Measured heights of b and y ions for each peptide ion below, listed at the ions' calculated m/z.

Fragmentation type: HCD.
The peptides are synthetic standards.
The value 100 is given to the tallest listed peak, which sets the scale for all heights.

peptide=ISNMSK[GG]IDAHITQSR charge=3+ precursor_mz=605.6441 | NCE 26
175.119 8 y1
201.123 27 b2
315.166 8 b3
371.204 6 y6²⁺
406.722 16 y7²⁺
464.236 6 y8²⁺
491.257 11 y4
520.778 8 y9²⁺
604.341 10 y5
641.847 10 y10²⁺
685.363 68 y11²⁺
741.400 5 y6
750.883 56 y12²⁺
775.377 4 b6
777.391 4 b13²⁺
807.904 90 y13²⁺
851.420 100 y14²⁺
927.464 7 y8
1040.548 4 y9

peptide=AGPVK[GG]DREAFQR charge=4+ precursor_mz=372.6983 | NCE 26
129.066 17 b2
175.119 8 y1
226.119 3 b3
303.178 13 y2
325.187 7 b4
388.535 6 y8³⁺
403.717 10 y6²⁺
421.558 6 y9³⁺
450.246 6 y3
453.909 100 y10³⁺
461.230 28 y7²⁺
472.916 22 y11³⁺
582.299 45 y8²⁺
631.834 37 y9²⁺

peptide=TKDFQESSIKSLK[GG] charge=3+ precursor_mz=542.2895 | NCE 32
230.150 100 b2
261.156 81 y1
310.656 25 b5²⁺
345.177 55 b3
374.240 16 y2
375.177 36 b6²⁺
418.693 15 b7²⁺
461.272 25 y3
492.245 39 b4
503.282 8 y8²⁺
582.798 6 b10²⁺
589.367 54 y4
620.304 61 b5
626.314 37 b11²⁺
682.856 61 b12²⁺
698.359 6 y11²⁺
702.451 30 y5
749.346 54 b6
789.483 43 y6
836.378 19 b7
876.515 47 y7
923.411 30 b8
1005.557 26 y8
1036.495 35 b9
1164.589 10 b10